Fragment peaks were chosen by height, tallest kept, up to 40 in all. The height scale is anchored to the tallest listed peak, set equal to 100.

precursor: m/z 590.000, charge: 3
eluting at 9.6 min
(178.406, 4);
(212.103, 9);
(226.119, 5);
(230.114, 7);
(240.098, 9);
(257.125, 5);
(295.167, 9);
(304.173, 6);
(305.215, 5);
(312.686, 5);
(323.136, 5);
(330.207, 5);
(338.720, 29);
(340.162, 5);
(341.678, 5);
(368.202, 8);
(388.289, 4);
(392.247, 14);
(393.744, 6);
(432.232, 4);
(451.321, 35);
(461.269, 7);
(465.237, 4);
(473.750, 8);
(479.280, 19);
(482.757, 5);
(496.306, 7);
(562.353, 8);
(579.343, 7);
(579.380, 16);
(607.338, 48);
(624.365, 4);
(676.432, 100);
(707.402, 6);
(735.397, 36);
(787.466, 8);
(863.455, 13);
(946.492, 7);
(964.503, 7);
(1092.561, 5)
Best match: [TMTpro]-SSQQQTQPQK[TMTpro]
Est. probability: 0.99
Modified residues: a TMTpro tag on the N-terminus and a TMTpro tag on K10
Matched intensity: 80%
Taxon: Homo sapiens
Stretches of unproven order: none
Ion assignments: 676.432 y3; 607.338 b3; 735.397 b4; 451.321 y1; 338.720 y3²⁺; 479.280 b2; 579.380 y2; 392.247 b1; 863.455 b5; 212.103 internal QT-H2O; 562.353 y2-NH3; 787.466 y4-NH3; 964.503 b6; 579.343 a3; 946.492 b6-H2O; 461.269 b2-H2O; 230.114 internal QT; 707.402 a4; 330.207 y3-NH3²⁺; 1092.561 b7; 305.215 intact tag; 226.119 internal QP; 257.125 internal QQ

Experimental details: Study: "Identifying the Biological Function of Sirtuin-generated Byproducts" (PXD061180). Origin (species): Homo sapiens. Sample conditions: strain: HCT116; material: cell lysate; extract: soluble fraction after 48-58 °C heat gradient; multiplexed treatments: water control, O-acetyl-ADP-ribose, ADP-ribose, nicotinamide, NAD, AMP (1 mM each). Enzyme used for proteolysis: trypsin. Acquired on Orbitrap Fusion Lumos with HCD.